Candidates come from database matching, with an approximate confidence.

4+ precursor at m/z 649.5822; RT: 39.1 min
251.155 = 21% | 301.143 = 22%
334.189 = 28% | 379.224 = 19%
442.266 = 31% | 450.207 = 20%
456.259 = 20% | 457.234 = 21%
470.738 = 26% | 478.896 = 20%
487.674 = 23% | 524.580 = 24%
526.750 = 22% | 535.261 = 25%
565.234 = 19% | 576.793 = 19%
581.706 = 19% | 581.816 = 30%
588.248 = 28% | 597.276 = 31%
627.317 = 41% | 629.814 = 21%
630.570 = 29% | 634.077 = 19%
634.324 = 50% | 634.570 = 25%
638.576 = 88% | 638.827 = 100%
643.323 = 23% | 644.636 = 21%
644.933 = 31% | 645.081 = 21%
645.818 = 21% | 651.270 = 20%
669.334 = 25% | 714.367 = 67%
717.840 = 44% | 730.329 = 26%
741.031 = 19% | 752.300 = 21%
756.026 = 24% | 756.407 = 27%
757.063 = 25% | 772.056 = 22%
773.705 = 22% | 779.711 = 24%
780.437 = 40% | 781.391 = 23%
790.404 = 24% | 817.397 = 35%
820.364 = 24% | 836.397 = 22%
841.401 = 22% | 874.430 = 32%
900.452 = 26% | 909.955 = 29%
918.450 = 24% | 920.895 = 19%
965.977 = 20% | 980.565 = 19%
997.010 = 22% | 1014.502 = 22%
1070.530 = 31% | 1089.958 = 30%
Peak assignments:
y12(2+)	717.840
y7	780.437
y4-NH3	442.266
b6(2+)	334.189
y19(3+)	756.407
y8(2+)	470.738
y9(2+)	535.261
y13(3+)	524.580
b7-NH3	781.391
y9-NH3(2+)	526.750
precursor-H2O(4+)	645.081
b4	457.234
b8(2+)	456.259
PHSQ internal	450.207
y12(3+)	478.896
Best candidate: [Delta:H(2)C(2)]-TSNKPLMIIHHLDEC[Carbamidomethyl]PHSQALK, 25%

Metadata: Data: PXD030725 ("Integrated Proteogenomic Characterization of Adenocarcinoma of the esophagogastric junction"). The sample analysed here came from Homo sapiens. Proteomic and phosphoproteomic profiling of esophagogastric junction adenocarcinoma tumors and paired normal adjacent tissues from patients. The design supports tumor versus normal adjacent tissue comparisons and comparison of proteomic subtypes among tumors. The sample: material: esophagogastric junction tissue. Protease: trypsin. Mass spectrometer used: autoflex.